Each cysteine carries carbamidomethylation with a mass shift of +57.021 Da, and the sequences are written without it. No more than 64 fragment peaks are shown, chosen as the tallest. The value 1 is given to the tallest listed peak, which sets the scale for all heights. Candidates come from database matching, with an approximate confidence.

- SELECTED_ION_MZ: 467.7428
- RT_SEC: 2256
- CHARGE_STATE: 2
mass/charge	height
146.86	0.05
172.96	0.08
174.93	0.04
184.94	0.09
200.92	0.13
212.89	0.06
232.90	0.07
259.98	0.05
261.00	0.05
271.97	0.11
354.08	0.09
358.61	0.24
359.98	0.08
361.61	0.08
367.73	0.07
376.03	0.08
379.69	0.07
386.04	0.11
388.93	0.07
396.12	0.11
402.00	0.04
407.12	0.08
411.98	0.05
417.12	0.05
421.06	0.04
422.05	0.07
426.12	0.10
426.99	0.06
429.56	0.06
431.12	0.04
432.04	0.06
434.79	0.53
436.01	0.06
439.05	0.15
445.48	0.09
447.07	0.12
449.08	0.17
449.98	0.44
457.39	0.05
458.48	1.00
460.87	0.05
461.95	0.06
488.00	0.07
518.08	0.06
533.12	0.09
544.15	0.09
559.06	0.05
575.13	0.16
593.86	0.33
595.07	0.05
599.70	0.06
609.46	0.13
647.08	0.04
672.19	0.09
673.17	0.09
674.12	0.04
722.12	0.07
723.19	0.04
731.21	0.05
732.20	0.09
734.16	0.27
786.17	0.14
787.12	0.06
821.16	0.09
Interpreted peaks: 172.96: a2; 174.93: y1; 200.92: b2; 259.98: a3; 271.97: y2; 358.61: y6-H2O 2+; 386.04: y3; 402.00: b4; 458.48: precursor-H2O 2+; 533.12: y4; 647.08: y5; 732.20: a7; 734.16: y6; 821.16: y7
Sequence: ISSNFNPR (secure, 99%)
Modifications: none | Formula: C40H63N13O13 | Precursor error: +4.5 ppm | Share of listed intensity explained: 33% | Bond coverage: 7 of 7 | Precursor neutral mass: 933.471 Da

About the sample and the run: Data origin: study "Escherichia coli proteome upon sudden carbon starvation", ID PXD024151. Source species: Escherichia coli. Experimental condition: material: cells. The protease used was trypsin. Instrument: LTQ Orbitrap Elite; fragmentation: CID. Expect fragment mass errors of up to 0.5 m/z.